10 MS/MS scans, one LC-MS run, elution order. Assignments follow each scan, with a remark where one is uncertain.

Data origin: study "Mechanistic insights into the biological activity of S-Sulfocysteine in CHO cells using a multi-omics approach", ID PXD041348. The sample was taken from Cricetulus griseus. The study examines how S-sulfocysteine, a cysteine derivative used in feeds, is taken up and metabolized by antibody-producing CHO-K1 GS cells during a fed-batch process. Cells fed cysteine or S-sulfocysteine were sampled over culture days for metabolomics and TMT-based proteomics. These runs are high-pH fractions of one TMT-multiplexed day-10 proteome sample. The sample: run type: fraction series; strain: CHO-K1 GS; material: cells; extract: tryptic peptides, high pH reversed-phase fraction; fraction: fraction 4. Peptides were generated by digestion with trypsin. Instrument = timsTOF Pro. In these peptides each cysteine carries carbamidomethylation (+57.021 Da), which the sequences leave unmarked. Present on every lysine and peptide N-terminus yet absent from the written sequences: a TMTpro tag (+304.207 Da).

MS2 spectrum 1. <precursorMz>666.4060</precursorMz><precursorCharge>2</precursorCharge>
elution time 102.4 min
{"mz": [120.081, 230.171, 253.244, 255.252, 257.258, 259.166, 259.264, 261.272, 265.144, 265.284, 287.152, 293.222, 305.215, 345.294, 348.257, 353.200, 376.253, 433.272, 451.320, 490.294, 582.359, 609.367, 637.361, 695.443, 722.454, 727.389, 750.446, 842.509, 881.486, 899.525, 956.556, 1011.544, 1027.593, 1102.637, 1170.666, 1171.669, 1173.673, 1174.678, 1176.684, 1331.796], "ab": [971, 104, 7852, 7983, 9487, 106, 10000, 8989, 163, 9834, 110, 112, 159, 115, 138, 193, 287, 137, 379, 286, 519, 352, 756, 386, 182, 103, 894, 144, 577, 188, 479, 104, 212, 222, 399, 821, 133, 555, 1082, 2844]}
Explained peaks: 451.320 -> y1, 582.359 -> y2, 695.443 -> y3, 842.509 -> y4, 899.525 -> y5, 956.556 -> y6, 376.253 -> b1, 433.272 -> b2, 490.294 -> b3, 637.361 -> b4, 750.446 -> b5, 881.486 -> b6, 348.257 -> a1, 609.367 -> a4, 722.454 -> a5, 1331.796 -> precursor, 120.081 -> F immonium, 305.215 -> tag ion
Likeliest peptide: AGGFLMK, 90%
PTMs: only the fixed ones; Cleavages seen: 6 of 6

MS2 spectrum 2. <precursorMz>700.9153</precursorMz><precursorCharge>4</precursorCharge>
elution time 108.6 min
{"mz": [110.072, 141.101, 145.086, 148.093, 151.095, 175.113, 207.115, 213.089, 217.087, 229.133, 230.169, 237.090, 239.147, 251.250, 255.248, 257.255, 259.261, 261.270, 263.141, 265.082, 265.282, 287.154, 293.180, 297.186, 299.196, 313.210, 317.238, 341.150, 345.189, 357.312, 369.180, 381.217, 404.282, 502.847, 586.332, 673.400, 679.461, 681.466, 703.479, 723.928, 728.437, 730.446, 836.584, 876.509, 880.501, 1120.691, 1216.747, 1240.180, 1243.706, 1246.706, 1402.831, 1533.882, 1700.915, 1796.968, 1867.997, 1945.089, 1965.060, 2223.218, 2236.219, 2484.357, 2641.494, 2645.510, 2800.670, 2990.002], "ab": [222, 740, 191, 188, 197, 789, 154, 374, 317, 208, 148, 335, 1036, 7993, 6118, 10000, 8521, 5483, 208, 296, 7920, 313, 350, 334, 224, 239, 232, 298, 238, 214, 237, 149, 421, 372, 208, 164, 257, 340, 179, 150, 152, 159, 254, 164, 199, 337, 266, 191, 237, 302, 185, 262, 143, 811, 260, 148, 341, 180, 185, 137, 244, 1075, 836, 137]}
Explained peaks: 1120.691 -> y7, 728.437 -> y10++, 1796.968 -> y13, 1867.997 -> y14, 1965.060 -> y15, 404.282 -> b1, 836.584 -> b2, 502.847 -> b4++, 1216.747 -> b6, 673.400 -> b7++, 723.928 -> b8++, 1533.882 -> b9, 703.479 -> y3-NH3
Likeliest peptide: VKPAPDETSFSEALLKR, 90%
PTMs: only the fixed ones; Cleavages seen: 9 of 16

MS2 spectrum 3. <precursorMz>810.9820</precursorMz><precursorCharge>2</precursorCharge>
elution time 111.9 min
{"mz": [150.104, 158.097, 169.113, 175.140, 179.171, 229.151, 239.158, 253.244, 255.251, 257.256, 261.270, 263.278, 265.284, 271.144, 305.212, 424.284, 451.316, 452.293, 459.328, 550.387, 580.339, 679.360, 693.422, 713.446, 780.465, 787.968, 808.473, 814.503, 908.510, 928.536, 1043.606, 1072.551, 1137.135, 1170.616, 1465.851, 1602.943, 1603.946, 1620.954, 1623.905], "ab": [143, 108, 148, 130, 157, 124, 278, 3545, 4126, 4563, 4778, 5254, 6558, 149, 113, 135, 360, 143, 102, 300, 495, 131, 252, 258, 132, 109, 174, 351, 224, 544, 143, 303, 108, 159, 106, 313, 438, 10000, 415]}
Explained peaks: 451.316 -> y1, 550.387 -> y2, 713.446 -> y3, 814.503 -> y4, 928.536 -> y5, 580.339 -> b2, 693.422 -> b3, 908.510 -> b5, 424.284 -> a1, 1620.954 -> precursor, 305.212 -> tag ion
Likeliest peptide: FQINTYVK, 90%
PTMs: only the fixed ones; Cleavages seen: 6 of 7

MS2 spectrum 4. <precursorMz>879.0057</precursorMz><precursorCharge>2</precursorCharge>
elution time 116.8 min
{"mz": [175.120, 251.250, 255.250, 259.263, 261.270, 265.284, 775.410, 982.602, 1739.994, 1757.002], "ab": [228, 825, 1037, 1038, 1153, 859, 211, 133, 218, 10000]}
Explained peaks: 175.120 -> y1, 982.602 -> y10, 775.410 -> b6, 1757.002 -> precursor
Likeliest peptide: GPGMGAPLASVAVVAR, 60%

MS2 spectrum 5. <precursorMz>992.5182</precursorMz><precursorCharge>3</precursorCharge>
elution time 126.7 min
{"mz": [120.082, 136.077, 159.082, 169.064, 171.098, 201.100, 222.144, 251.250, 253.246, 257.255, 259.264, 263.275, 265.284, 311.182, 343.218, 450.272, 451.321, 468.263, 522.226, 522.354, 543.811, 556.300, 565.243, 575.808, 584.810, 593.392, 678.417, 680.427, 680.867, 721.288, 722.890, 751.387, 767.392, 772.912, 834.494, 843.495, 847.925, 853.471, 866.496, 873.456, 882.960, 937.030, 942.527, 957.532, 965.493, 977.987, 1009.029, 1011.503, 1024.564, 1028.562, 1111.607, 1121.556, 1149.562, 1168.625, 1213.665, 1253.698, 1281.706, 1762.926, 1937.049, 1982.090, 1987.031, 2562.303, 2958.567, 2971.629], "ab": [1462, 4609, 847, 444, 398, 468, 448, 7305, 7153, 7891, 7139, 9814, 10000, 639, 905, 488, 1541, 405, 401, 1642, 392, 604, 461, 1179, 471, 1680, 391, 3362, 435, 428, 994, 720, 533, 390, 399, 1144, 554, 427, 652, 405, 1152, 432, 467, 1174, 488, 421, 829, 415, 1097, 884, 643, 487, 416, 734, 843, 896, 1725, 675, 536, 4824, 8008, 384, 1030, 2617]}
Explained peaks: 451.321 -> y1, 522.354 -> y2, 593.392 -> y3, 680.427 -> y4, 843.495 -> y5, 957.532 -> y6, 1028.562 -> y7, 1213.665 -> y9, 680.867 -> y10++, 847.925 -> y13++, 1149.562 -> y20++, 678.417 -> b3, 866.496 -> b5, 1024.564 -> b7, 1111.607 -> b8, 1168.625 -> b9, 1281.706 -> b10, 1762.926 -> b14, 120.082 -> F immonium, 136.077 -> Y immonium
Likeliest peptide: ILM[+15.9949]TSSASGIYGNFGQANYSAAK, 99%
PTMs: oxidation on M3; Cleavages seen: 15 of 22

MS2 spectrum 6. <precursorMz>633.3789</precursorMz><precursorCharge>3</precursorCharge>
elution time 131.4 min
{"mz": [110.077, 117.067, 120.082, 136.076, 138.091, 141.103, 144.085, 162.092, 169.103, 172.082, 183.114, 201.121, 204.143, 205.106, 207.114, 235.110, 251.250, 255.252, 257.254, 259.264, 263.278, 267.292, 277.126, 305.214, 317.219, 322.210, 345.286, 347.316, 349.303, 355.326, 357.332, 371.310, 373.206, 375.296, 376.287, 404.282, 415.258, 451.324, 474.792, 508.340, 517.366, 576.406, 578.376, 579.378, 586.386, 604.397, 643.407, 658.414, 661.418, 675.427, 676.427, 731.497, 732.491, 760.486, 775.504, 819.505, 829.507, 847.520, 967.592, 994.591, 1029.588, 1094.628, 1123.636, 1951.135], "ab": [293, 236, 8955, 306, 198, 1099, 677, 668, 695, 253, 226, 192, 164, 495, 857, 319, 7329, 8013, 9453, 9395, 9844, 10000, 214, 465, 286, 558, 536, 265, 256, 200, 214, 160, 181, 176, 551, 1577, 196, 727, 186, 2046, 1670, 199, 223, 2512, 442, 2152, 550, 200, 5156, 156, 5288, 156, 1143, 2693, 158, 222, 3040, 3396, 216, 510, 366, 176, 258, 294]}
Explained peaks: 451.324 -> y1, 508.340 -> y2, 579.378 -> y3, 676.427 -> y4, 775.504 -> y5, 404.282 -> b1, 517.366 -> b2, 604.397 -> b3, 661.418 -> b4, 760.486 -> b5, 847.520 -> b6, 994.591 -> b7, 1123.636 -> b8, 586.386 -> b3-H2O, 643.407 -> b4-H2O, 829.507 -> b6-H2O, 376.287 -> a1, 576.406 -> a3, 732.491 -> a5, 120.082 -> F immonium, 305.214 -> tag ion
Likeliest peptide: VLSGVSFEVPAGK, 99%
PTMs: only the fixed ones; Cleavages seen: 12 of 12

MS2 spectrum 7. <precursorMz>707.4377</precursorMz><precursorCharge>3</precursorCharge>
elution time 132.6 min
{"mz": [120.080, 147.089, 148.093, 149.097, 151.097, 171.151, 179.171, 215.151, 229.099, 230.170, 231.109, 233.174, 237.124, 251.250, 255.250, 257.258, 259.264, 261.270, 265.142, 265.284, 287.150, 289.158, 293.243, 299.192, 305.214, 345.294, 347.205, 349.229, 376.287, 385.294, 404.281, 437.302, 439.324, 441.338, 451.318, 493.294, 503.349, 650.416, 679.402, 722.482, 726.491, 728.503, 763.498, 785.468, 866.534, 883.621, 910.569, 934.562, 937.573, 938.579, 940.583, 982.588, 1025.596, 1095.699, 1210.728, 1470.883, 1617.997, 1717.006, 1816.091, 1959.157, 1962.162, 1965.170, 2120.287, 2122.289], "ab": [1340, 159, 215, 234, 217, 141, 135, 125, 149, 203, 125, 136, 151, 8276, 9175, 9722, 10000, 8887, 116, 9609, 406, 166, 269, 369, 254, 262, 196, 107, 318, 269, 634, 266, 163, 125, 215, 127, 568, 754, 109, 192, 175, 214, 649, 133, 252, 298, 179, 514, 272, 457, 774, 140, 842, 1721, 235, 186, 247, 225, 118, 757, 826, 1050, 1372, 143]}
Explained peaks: 451.318 -> y1, 883.621 -> y2, 1095.699 -> y4, 1210.728 -> y5, 679.402 -> y6++, 1470.883 -> y7, 1717.006 -> y9, 404.281 -> b1, 503.349 -> b2, 650.416 -> b3, 763.498 -> b4, 910.569 -> b5, 1025.596 -> b6, 376.287 -> a1, 2120.287 -> precursor, 120.080 -> F immonium, 305.214 -> tag ion
Likeliest peptide: VVFIFDPDKK, 90%
PTMs: only the fixed ones; Cleavages seen: 8 of 9

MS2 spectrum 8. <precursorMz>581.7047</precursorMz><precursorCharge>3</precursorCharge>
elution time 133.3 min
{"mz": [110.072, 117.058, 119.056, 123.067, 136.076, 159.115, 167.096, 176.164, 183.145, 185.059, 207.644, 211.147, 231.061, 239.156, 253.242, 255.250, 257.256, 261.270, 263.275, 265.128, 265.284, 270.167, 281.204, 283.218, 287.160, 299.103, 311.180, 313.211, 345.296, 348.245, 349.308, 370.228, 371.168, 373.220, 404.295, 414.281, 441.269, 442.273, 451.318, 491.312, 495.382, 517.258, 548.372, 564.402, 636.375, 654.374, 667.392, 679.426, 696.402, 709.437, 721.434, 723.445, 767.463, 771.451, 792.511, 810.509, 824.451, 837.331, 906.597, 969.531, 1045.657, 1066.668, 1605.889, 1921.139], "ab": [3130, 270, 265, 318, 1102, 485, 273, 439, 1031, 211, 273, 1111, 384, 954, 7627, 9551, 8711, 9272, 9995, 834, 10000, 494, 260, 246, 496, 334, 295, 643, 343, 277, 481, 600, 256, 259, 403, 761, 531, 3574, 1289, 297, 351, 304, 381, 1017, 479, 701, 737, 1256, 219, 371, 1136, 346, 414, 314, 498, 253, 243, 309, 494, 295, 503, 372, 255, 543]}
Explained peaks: 451.318 -> y1, 564.402 -> y2, 679.426 -> y3, 792.511 -> y4, 442.273 -> b1, 270.167 -> b2++, 370.228 -> b4++, 721.434 -> b4-H2O, 414.281 -> a1, 110.072 -> H immonium
Likeliest peptide: HPLSVLLDLK, 99%
PTMs: only the fixed ones; Cleavages seen: 7 of 9

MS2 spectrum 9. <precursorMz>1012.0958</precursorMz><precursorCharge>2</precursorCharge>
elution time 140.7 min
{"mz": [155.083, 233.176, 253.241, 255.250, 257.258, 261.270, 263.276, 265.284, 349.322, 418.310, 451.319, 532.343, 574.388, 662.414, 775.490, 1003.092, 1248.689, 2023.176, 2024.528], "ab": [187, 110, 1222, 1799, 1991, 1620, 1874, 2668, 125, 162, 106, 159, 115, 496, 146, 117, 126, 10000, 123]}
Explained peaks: 451.319 -> y1, 662.414 -> y3, 532.343 -> b3, 1248.689 -> b9, 1003.092 -> precursor-H2O++, 2023.176 -> precursor
Likeliest peptide: LGGVQFNIDLPNK, 90%
PTMs: only the fixed ones; Cleavages seen: 4 of 12; Taxon: Cricetulus griseus

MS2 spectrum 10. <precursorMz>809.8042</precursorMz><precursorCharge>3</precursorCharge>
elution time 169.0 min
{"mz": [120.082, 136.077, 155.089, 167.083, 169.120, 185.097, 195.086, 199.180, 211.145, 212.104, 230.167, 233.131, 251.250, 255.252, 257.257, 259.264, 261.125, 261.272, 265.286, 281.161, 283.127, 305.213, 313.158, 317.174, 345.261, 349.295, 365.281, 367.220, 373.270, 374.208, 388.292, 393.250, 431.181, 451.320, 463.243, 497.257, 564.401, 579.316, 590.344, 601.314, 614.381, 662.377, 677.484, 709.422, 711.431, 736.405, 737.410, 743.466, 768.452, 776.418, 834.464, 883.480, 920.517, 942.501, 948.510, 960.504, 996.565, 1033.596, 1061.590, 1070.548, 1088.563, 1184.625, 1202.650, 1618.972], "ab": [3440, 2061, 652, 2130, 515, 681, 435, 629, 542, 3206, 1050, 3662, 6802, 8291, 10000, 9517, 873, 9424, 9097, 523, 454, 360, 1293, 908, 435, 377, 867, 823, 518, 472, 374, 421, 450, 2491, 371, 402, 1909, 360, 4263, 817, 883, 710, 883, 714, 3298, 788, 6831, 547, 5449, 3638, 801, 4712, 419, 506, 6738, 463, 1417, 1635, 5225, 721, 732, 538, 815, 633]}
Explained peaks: 451.320 -> y1, 564.401 -> y2, 677.484 -> y3, 662.377 -> b4, 776.418 -> b5, 960.504 -> b7, 1088.563 -> b8, 942.501 -> b7-H2O, 1070.548 -> b8-H2O, 1184.625 -> b9-NH3, 120.082 -> F immonium, 305.213 -> tag ion
Likeliest peptide: ATNANPSQLFGTLMILK, 90%
PTMs: only the fixed ones; Cleavages seen: 7 of 16